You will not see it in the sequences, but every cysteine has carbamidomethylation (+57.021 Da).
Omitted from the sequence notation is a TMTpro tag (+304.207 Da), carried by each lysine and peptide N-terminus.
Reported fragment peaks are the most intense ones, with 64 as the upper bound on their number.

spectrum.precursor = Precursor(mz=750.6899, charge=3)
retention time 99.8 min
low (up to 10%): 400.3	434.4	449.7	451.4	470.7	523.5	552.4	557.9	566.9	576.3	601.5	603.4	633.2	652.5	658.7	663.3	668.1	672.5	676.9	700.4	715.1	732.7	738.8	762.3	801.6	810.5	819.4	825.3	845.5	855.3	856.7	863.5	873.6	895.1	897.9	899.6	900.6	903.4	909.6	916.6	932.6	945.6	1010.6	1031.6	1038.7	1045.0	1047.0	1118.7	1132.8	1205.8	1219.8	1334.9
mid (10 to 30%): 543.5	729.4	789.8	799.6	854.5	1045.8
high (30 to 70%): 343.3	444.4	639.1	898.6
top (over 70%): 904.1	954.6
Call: ESMFVFSSDDEEVTPAR
Estimated confidence: almost certain, 99%
Competing matches: nothing close
PTMs: only the fixed ones
Chemical formula: C91[13C]7H149N21[15N]2O35S
Precursor error: -0.2 ppm
Intensity explained: 71%
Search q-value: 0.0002
Protein: Sestrin-1 (SESN1, Q9Y6P5)
Species: Homo sapiens
Neutral mass: 2249.048 Da
Identified fragments: y(3) = 343.3, b(1) = 434.4, y(4) = 444.4, y(5) = 543.5, y(11)++ = 603.4, b(3) = 652.5, y(6) = 672.5, y(12)++ = 676.9, b(11)++ = 789.8, b(4) = 799.6, y(7) = 801.6, b(12)++ = 854.5, b(5) = 898.6, b(13)++ = 904.1, y(8) = 916.6, b(14)++ = 954.6, y(9) = 1031.6, b(16)++ = 1038.7, b(6) = 1045.8, b(6) isotope = 1047.0, y(10) = 1118.7, b(7) = 1132.8, y(11) = 1205.8, b(8) = 1219.8, b(9) = 1334.9

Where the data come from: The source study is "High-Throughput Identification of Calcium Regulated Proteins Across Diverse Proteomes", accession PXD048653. The biological source of the sample is Homo sapiens. The sample: strain: HEK293T; material: cell lysate, soluble fraction after heating; treatment: thermal gradient 42-62 °C (PISA). The enzyme used for digestion was trypsin. Instrument: Orbitrap Eclipse (fragmentation by CID). Fragments were measured at unit resolution, so match them within 0.5 m/z.